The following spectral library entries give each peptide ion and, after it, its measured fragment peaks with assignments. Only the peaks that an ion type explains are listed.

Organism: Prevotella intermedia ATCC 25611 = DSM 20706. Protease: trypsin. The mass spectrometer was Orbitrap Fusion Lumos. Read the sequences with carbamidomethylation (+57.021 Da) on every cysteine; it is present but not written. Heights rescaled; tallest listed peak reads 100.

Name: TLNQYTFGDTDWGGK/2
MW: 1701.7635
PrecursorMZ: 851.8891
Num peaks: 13
129.1021 19 y1-H2O
136.0755 19 imm(Y)
147.1124 22 y1
187.1439 100 a2
215.1389 35 b2
261.1553 33 y3
663.3116 26 y6
835.3577 69 y8
982.4258 57 y9
1065.4652 17 y10-H2O
1083.4736 81 y10
1246.5327 59 y11
1374.5914 18 y12
Posterior probability: 99%

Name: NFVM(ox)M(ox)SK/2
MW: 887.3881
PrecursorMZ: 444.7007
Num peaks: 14
84.0803 19 imm(K-NH3)
87.0548 10 a1
120.0804 67 imm(F)
129.1018 33 y1-H2O
130.0859 13 y1-NH3
147.1124 21 y1
234.1235 100 a2
234.1449 9 y2
262.1187 14 b2
381.1801 17 y3
464.2176 47 y4-CH4SO
528.2157 44 y4
563.2860 57 y5-CH4SO
627.2849 45 y5
Posterior probability: 99%